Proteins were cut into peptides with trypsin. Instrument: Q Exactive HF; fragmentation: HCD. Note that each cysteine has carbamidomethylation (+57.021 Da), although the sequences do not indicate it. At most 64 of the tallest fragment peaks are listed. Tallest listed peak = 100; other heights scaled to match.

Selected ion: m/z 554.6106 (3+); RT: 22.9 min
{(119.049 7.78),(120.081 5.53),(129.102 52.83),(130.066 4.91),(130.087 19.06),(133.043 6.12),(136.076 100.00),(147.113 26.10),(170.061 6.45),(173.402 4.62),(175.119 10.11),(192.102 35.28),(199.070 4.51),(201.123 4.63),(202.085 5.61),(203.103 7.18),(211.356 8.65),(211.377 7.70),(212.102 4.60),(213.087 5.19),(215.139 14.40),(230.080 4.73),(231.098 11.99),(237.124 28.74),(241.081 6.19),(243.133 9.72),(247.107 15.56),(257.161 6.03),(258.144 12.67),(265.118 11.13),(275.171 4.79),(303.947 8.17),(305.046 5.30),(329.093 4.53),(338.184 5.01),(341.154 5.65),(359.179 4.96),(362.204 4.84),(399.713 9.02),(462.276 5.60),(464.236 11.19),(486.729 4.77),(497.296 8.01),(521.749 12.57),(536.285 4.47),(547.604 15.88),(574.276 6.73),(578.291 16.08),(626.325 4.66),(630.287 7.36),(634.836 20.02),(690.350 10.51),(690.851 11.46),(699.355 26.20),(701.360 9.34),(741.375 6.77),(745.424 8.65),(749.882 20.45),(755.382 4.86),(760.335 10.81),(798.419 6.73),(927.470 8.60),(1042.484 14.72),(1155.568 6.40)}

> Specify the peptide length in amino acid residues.
13 residues in total.

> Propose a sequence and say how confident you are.
YTELLDEHRTEQK [very high]

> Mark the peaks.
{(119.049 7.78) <?>,(120.081 5.53) <?>,(129.102 52.83) <y1-H2O>,(130.066 4.91) <?>,(130.087 19.06) <y1-NH3>,(133.043 6.12) <?>,(136.076 100.00) <immonium Y>,(147.113 26.10) <y1>,(170.061 6.45) <?>,(173.402 4.62) <?>,(175.119 10.11) <?>,(192.102 35.28) <?>,(199.070 4.51) <?>,(201.123 4.63) <?>,(202.085 5.61) <?>,(203.103 7.18) <int TE-CO>,(211.356 8.65) <?>,(211.377 7.70) <?>,(212.102 4.60) <?>,(213.087 5.19) <int TE-H2O>,(215.139 14.40) <int EL-CO>,(230.080 4.73) <?>,(231.098 11.99) <int TE>,(237.124 28.74) <a2>,(241.081 6.19) <?>,(243.133 9.72) <int EL>,(247.107 15.56) <b2-H2O>,(257.161 6.03) <y2-H2O>,(258.144 12.67) <y2-NH3>,(265.118 11.13) <b2>,(275.171 4.79) <y2>,(303.947 8.17) <?>,(305.046 5.30) <?>,(329.093 4.53) <?>,(338.184 5.01) <?>,(341.154 5.65) <?>,(359.179 4.96) <?>,(362.204 4.84) <?>,(399.713 9.02) <y6^2>,(462.276 5.60) <?>,(464.236 11.19) <y7^2>,(486.729 4.77) <?>,(497.296 8.01) <?>,(521.749 12.57) <y8^2>,(536.285 4.47) <?>,(547.604 15.88) <?>,(574.276 6.73) <?>,(578.291 16.08) <y9^2>,(626.325 4.66) <y10-NH3^2>,(630.287 7.36) <?>,(634.836 20.02) <y10^2>,(690.350 10.51) <y11-H2O^2>,(690.851 11.46) <y11-H2O^2 iso1>,(699.355 26.20) <y11^2>,(701.360 9.34) <?>,(741.375 6.77) <y12-NH3^2>,(745.424 8.65) <?>,(749.882 20.45) <y12^2>,(755.382 4.86) <?>,(760.335 10.81) <?>,(798.419 6.73) <y6>,(927.470 8.60) <y7>,(1042.484 14.72) <y8>,(1155.568 6.40) <y9>}

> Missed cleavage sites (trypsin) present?
1, on the C-terminal side of R9.